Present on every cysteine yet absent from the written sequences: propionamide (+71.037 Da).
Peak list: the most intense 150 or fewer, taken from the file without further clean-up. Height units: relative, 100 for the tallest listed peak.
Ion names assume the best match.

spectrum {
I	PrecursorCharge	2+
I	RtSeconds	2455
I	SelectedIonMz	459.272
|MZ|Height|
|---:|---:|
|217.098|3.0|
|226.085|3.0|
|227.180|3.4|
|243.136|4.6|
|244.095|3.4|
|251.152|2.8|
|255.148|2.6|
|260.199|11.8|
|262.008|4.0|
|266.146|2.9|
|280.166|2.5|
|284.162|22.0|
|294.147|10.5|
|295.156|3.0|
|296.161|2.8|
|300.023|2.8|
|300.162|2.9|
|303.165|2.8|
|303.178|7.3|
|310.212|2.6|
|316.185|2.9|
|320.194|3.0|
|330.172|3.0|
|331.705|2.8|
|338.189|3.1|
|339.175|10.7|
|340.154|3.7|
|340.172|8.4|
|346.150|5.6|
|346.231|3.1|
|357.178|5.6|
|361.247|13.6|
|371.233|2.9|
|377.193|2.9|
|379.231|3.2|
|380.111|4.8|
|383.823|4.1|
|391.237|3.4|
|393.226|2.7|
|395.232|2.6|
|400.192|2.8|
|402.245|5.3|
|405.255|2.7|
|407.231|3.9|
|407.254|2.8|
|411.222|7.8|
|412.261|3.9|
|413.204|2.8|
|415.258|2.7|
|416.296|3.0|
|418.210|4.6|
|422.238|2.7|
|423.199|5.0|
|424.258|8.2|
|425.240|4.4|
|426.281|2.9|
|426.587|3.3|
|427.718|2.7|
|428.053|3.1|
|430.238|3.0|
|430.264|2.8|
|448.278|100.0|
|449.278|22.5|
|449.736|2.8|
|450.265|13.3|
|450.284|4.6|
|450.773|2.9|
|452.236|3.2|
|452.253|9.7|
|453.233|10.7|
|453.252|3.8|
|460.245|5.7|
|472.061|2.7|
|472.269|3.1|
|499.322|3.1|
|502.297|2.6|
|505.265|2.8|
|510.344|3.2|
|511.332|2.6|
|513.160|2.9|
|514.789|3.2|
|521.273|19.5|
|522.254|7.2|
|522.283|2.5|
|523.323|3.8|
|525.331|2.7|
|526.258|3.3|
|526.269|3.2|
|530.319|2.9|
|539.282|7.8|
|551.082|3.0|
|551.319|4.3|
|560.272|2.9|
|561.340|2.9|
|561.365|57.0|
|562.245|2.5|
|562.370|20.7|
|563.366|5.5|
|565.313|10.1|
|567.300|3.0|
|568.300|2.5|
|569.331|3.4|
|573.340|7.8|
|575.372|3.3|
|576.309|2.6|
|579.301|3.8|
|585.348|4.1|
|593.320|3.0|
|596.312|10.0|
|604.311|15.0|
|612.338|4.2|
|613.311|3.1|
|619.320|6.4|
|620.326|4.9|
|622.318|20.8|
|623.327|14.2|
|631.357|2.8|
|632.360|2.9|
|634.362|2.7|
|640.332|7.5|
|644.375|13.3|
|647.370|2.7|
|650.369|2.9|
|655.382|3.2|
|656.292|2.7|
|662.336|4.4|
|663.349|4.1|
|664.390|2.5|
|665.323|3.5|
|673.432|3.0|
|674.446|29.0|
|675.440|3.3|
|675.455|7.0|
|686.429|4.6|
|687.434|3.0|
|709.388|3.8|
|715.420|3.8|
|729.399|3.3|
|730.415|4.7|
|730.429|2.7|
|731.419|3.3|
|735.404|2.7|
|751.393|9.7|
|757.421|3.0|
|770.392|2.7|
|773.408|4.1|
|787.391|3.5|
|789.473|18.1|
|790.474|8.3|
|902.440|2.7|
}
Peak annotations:
| m/z | ion |
|---|---|
| 226.085 | b2-H2O |
| 244.095 | b2 |
| 260.199 | y2 |
| 340.154 | b3-NH3 |
| 357.178 | b3 |
| 361.247 | y3 |
| 415.258 | internal LLST |
| 430.264 | y4-H2O |
| 448.278 | y4 |
| 449.278 | y4 isotope |
| 450.265 | precursor-H2O++ |
| 450.284 | y4 2nd isotope |
| 452.253 | b4-H2O |
| 453.233 | b4-NH3 |
| 453.252 | b4-H2O isotope |
| 539.282 | b5-H2O |
| 561.365 | y5 |
| 562.370 | y5 isotope |
| 640.332 | b6-H2O |
| 674.446 | y6 |
| 675.455 | y6 isotope |
| 789.473 | y7 |
| 790.474 | y7 isotope |
First choice: QDLLSTLK (weak, 50%); QDLISTIK (weak, 50%)
Measured neutral mass: 916.529 Da

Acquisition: Sample: Homo sapiens. Sample details: material: cerebral cortex; clinical group: chronic traumatic encephalopathy; extract: sarkosyl-insoluble fraction. Protein digestion was performed with trypsin. Spectrometer: timsTOF Pro.